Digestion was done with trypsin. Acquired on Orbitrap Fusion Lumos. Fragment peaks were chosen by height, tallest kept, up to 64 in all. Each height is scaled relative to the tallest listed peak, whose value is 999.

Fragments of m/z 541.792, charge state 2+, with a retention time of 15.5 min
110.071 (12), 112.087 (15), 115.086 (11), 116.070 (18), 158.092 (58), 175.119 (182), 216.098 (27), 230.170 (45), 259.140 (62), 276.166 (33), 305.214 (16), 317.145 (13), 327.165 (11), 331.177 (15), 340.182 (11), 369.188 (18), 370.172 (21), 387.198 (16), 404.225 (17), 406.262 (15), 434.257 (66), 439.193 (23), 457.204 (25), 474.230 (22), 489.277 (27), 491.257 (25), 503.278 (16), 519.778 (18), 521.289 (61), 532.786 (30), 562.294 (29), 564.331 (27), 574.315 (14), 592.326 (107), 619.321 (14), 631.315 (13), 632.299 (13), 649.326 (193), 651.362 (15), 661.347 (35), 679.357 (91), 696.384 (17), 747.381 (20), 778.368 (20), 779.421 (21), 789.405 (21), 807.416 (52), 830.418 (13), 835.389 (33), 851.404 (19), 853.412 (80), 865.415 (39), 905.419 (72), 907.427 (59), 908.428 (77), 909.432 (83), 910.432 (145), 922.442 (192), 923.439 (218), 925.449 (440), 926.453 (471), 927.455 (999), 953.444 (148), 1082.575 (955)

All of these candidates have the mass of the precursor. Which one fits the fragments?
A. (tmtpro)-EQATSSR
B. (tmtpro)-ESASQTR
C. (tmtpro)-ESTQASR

Answer: B

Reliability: very strong
Explained peaks:
- 175.119: y1
- 276.166: y2
- 404.225: y3
- 491.257: y4
- 562.294: y5
- 649.326: y6
- 434.257: b1
- 521.289: b2
- 592.326: b3
- 679.357: b4
- 807.416: b5
- 158.092: y1-NH3
- 259.140: y2-NH3
- 387.198: y3-NH3
- 474.230: y4-NH3
- 631.315: y6-H2O
- 632.299: y6-NH3
- 503.278: b2-H2O
- 574.315: b3-H2O
- 661.347: b4-H2O
- 789.405: b5-H2O
- 406.262: a1
- 564.331: a3
- 651.362: a4
- 779.421: a5
- 532.786: p-H2O(2+)
- 1082.575: p
- 317.145: int SQT
- 112.087: Imm-R-NH3
- 305.214: cleaved tag